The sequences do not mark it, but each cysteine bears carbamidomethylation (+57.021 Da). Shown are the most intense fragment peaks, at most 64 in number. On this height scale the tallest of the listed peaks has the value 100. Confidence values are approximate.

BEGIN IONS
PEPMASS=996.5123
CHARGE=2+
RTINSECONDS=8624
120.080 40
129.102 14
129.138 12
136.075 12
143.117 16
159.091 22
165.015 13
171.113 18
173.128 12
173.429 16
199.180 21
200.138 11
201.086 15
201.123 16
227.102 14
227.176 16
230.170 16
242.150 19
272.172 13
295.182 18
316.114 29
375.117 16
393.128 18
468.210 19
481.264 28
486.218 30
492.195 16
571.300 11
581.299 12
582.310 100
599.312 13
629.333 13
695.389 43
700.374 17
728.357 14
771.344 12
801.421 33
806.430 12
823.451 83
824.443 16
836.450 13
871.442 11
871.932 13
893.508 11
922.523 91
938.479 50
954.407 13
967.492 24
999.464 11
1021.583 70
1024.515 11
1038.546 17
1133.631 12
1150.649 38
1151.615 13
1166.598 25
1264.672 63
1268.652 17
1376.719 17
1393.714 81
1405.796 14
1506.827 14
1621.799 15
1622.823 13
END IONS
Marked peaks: 295.182 = y2+ | 481.264 = y3+ | 582.310 = y4+ | 695.389 = y5+ | 823.451 = y6+ | 922.523 = y7+ | 1021.583 = y8+ | 1150.649 = y9+ | 1264.672 = y10+ | 1393.714 = y11+ | 1506.827 = y12+ | 171.113 = b2+ | 242.150 = b3+ | 486.218 = b5+ | 599.312 = b6+ | 728.357 = b7+ | 806.430 = y6-NH3+ | 468.210 = b5-H2O+ | 581.299 = b6-H2O+ | 954.407 = b9-NH3+ | 143.117 = a2+ | 201.086 = int. AE | 316.114 = int. AED | 159.091 = imm. W
Sequence: GLAEDIENEVVQITWNR(+6.02) 99%
Mods: a heavy SILAC label on R17
Formula: C80[13C]6H136N24O30
Monoisotopic mass: 1991.0055 Da
Mass error: +2.3 ppm
Intensity explained: 56%
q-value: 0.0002
Protein: 116 kDa U5 small nuclear ribonucleoprotein component (EFTUD2, Q15029)
Residues: 695-711
Organism: Homo sapiens
Neutral mass: 1991.010 Da
Order not shown by the fragments: G1-L2, E4-D5, N16-R17

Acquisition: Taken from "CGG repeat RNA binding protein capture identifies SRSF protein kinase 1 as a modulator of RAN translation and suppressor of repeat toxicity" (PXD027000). The biological material was derived from Homo sapiens. Triplex SILAC HEK293T, PP7-tagged RNA baits captured with PCP-3xFLAG on M2 FLAG beads; on-bead DTT reduction and trypsin digestion; 50 cm PepMap C18 nano-LC, 180 min gradient; Orbitrap Fusion. Recorded for this sample: strain: HEK293T; material: cells; extract: FLAG pull-down of PP7-tagged RNA. Proteins were proteolysed with trypsin. Instrument and fragmentation method: Orbitrap Fusion, HCD.